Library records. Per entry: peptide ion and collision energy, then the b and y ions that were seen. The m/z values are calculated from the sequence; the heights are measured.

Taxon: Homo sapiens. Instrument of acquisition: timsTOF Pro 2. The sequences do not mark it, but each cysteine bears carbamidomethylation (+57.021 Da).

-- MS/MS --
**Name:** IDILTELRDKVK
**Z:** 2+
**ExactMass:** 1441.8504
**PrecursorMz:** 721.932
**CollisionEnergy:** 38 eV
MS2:
229.118|0.459 [b2]
246.181|1.000 [y2]
342.202|0.202 [b3]
374.276|0.266 [y3]
455.286|0.468 [b4]
556.334|0.413 [b5]
645.404|0.358 [y5]
758.488|0.316 [y6]
887.531|0.564 [y7]
954.562|0.495 [b8]
988.579|0.977 [y8]
1069.589|0.477 [b9]
1101.663|0.381 [y9]
1197.684|0.445 [b10]
1214.747|0.092 [y10]
1296.752|0.055 [b11]
1329.774|0.463 [y11]

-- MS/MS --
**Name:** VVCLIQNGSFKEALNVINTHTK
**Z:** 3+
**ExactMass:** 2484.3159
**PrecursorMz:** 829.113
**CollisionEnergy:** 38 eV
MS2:
359.175|0.192 [b3]
385.219|0.176 [y3]
472.259|1.000 [b4]
486.267|0.348 [y4]
585.343|0.596 [b5]
600.310|0.277 [y5]
620.338|0.138 [y11++]
684.386|0.309 [y12++]
713.394|0.199 [y6]
713.401|0.223 [b6]
812.462|0.168 [y7]
827.444|0.205 [b7]
829.947|0.348 [y15++]
837.438|0.199 [b15++]
926.505|0.303 [y8]
943.514|0.149 [b17++]
1039.589|0.098 [y9]
1110.627|0.120 [y10]
1119.589|0.298 [b20++]
1246.661|0.316 [b11]

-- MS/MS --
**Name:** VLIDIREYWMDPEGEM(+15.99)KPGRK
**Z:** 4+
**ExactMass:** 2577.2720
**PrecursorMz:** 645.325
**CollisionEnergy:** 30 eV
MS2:
303.214|0.652 [y2]
366.713|1.000 [y6++]
441.271|0.826 [b4]
524.266|0.898 [y9++]
572.793|0.747 [y10++]
594.824|0.928 [b9++]
630.306|0.775 [y11++]
695.826|0.928 [y12++]
710.456|0.486 [b6]
732.419|0.797 [y6]
1002.562|0.688 [b8]
1144.578|0.688 [y10]

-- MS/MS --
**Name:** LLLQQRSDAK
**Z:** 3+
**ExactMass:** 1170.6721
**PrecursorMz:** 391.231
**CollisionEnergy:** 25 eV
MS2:
218.150|0.516 [y2]
227.175|0.457 [b2]
416.717|0.755 [y7++]
420.209|0.522 [y4]
473.259|0.484 [y8++]
529.801|1.000 [y9++]
576.310|0.859 [y5]
704.369|0.897 [y6]
832.427|0.674 [y7]
945.511|0.353 [y8]

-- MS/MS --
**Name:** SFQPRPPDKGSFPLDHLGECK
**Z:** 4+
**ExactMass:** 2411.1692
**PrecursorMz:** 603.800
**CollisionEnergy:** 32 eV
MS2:
307.143|1.000 [y2]
363.166|0.721 [b3]
486.234|0.846 [y8++]
493.208|0.397 [y4]
534.761|0.485 [y9++]
606.292|0.824 [y5]
608.295|0.699 [y10++]
616.320|0.581 [b5]
743.350|0.544 [y6]
744.369|0.478 [y13++]
777.907|0.926 [b14++]
835.420|0.618 [b15++]
925.453|0.338 [b8]
971.461|0.676 [y8]
1025.512|0.485 [y18++]
1068.514|0.993 [y9]
1302.615|0.287 [y11]

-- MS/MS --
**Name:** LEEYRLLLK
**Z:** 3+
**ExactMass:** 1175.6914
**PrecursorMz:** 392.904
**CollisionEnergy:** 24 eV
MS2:
373.281|0.520 [y3]
467.790|1.000 [y7++]
486.365|0.400 [y4]
532.311|0.967 [y8++]
804.425|0.500 [b6]
917.509|0.160 [b7]
934.572|0.367 [y7]

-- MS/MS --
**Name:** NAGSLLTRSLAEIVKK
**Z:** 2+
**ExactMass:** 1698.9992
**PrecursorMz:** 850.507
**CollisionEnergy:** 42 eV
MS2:
275.208|0.918 [y2]
443.225|1.000 [b5]
487.360|0.467 [y4]
616.403|0.674 [y5]
887.556|0.741 [y8]
900.490|0.511 [b9]
1013.574|0.170 [b10]
1084.611|0.319 [b11]
1213.654|0.645 [b12]
1326.738|0.222 [b13]
1425.806|0.533 [b14]
1553.901|0.326 [b15]

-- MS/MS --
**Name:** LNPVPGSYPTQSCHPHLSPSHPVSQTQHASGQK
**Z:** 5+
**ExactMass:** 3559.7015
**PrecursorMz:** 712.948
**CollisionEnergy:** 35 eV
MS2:
228.134|0.786 [b2]
325.187|0.503 [b3]
378.193|0.781 [y7++]
424.255|0.620 [b4]
490.262|0.503 [y5]
536.263|1.000 [y10++]
627.321|0.749 [y6]
634.323|0.428 [y12++]
702.853|0.899 [y13++]
746.369|0.321 [y14++]
755.379|0.353 [y7]
838.411|0.219 [y16++]
894.953|0.449 [y17++]
963.482|0.310 [y18++]
1071.518|0.401 [y10]
1267.639|0.283 [y12]
1404.698|0.337 [y13]

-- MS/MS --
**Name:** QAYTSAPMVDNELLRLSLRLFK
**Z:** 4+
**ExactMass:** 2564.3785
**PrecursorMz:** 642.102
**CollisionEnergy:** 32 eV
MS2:
464.214|1.000 [b4]
551.246|0.615 [b5]
622.283|0.986 [b6]
719.336|0.713 [b7]
751.464|0.476 [y12++]
808.978|0.860 [y13++]
850.376|0.623 [b8]
858.512|0.644 [y14++]
876.567|0.518 [y7]
924.032|0.629 [y15++]
972.559|0.727 [y16++]
1008.077|0.308 [y17++]
1051.593|0.713 [y18++]

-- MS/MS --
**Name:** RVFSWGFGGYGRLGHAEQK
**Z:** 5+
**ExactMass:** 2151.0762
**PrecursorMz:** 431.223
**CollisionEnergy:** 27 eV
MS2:
403.245|0.747 [b3]
404.214|0.317 [y3]
475.251|0.352 [y4]
490.277|0.578 [b4]
636.826|0.796 [y12++]
669.331|0.655 [y6]
710.360|1.000 [y13++]
938.517|0.387 [y8]
998.495|0.155 [y18++]

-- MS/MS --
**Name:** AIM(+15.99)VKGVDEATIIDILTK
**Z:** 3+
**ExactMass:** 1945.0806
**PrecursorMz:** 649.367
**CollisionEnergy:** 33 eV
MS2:
248.160|0.490 [y2]
332.164|0.605 [b3]
431.232|0.446 [b4]
474.329|1.000 [y4]
589.356|0.548 [y5]
702.440|0.911 [y6]
715.417|0.325 [b7]
758.435|0.644 [y14++]
807.969|0.471 [y15++]
815.524|0.427 [y7]
830.444|0.357 [b8]
881.487|0.771 [y16++]
916.571|0.739 [y8]
959.487|0.274 [b9]
1030.524|0.185 [b10]
1131.571|0.771 [b11]

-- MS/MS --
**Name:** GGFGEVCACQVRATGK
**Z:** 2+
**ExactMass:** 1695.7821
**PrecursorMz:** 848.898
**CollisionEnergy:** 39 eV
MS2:
448.183|0.658 [b5]
547.251|1.000 [b6]
631.389|0.658 [y6]
759.447|0.604 [y7]
919.478|0.081 [y8]
938.349|0.694 [b9]
990.515|0.766 [y9]
1150.546|0.748 [y10]
1249.614|0.937 [y11]
1378.657|0.450 [y12]